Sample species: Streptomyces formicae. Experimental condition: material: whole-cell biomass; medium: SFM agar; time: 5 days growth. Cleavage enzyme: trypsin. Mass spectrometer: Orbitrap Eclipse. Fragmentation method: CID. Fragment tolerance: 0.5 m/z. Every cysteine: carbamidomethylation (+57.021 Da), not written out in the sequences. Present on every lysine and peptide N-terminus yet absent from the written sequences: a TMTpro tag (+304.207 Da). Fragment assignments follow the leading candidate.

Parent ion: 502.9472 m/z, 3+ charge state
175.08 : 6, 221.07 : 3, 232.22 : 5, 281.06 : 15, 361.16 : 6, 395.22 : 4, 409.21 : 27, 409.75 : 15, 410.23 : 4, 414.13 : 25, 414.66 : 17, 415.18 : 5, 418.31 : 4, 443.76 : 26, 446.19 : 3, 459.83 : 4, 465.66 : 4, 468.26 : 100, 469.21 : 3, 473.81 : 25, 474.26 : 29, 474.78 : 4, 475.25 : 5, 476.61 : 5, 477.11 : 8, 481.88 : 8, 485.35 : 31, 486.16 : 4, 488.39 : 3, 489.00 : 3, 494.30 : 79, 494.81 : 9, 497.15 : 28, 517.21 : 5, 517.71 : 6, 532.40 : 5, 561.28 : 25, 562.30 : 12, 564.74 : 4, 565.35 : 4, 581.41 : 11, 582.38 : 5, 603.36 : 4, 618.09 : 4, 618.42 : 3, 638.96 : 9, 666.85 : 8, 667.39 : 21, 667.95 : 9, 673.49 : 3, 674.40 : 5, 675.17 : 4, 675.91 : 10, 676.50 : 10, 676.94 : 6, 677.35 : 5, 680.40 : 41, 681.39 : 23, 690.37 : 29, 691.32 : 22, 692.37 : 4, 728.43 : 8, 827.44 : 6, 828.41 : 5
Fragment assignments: 175.08: y1+ | 281.06: y5++ | 361.16: y3+ | 409.21: b4++ | 414.13: y7++ | 418.31: b1+ | 473.81: b5++ | 474.26: y4+ | 497.15: prec-H2O+++ | 561.28: y5+ | 562.30: y5+ M+1 | 581.41: b2+ | 582.38: b2+ M+1 | 666.85: b9++ | 680.40: b3+ | 681.39: b3+ M+1 | 690.37: y6+ | 827.44: y7+
Call: LYVHESIADR
Est. probability: 99%
PTMs: only the fixed ones
Monoisotopic mass: 1505.8163 Da
Mass error: +2.3 ppm
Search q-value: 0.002
From protein: succinate-semialdehyde dehydrogenase (NADP(+)) (KY5_4868, A0A291QED9)
Species: Streptomyces formicae
Measured neutral mass: 1505.820 Da
Residues the ladder does not order: A8-D9